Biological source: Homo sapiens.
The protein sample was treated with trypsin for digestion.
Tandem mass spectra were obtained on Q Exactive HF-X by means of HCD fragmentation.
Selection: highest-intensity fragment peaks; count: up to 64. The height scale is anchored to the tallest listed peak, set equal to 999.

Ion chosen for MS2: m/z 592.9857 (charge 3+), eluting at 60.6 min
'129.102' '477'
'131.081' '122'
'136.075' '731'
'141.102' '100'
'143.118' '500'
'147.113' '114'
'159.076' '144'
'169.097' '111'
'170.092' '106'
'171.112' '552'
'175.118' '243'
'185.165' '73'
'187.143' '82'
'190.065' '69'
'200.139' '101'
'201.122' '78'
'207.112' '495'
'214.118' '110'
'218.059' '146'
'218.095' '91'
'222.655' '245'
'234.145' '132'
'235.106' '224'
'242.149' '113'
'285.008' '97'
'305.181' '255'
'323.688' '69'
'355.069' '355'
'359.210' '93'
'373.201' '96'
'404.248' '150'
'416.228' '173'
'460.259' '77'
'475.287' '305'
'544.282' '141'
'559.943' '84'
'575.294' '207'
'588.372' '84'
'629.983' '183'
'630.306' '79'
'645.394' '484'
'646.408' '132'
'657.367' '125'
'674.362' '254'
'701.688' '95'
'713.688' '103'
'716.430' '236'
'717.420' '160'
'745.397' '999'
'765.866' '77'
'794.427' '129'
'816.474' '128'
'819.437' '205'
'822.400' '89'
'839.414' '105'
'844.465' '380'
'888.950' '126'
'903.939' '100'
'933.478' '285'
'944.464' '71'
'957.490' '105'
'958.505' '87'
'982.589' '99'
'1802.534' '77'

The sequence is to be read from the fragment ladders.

Precursor m/z 592.9857 at 3+ works out to 1775.935 Da neutral mass.

y ladder as read from the C-terminus, with water plus a proton (19.018) as the base:
y1 147.113: +128.095 = K
y2 234.145: +87.032 = S
y3 305.181: +71.036 = A
y4 404.248: +99.067 = V
y5 475.287: +71.039 = A
y6 588.372: +113.085 = L/I
y7 645.394: +57.022 = G
y8 716.430: +71.036 = A
y9 819.437: +103.007 = C
y10 933.478: +114.041 = N
Delta (MH+ - last y): 843.46 = a gap, not read here

b series (read from the N-terminus; start 1.007, a proton):
b? 460.259: +459.252 = a gap, not read here
b? 575.294: +115.035 = D
b? 674.362: +99.068 = V
b? 745.397: +71.035 = A
b? 844.465: +99.068 = V
b? 958.505: +114.040 = N

These steps get as far as (459.252 Da)DVAVNCAGLAVASK, leaving the gaps open. Mass does not tell L from I, so L stands for either.

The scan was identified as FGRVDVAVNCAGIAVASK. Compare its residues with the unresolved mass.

459.252 = FGRV (calculated 459.259)
Whole peptide: calculated 1775.935 Da, measured 1775.935.

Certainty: 0.99
Identified fragments: 147.113: y_1 | 234.145: y_2 | 305.181: y_3 | 404.248: y_4 | 475.287: y_5 | 588.372: y_6 | 645.394: y_7 | 716.430: y_8 | 819.437: y_9 | 933.478: y_10 | 460.259: b_4 | 575.294: b_5 | 674.362: b_6 | 745.397: b_7 | 373.201: b_7^2+ | 844.465: b_8 | 958.505: b_9 | 129.102: y_1-18 | 816.474: a_8 | 242.149: int. AGI
Probable co-eluting peptide: AVVPAKYLDEDTIYHLQPSGR/4 at m/z 593.81, with 171.112: b_2 | 175.118: y_1 | 544.282: y_5 | 657.367: y_6 | 794.427: y_7 | 957.490: y_8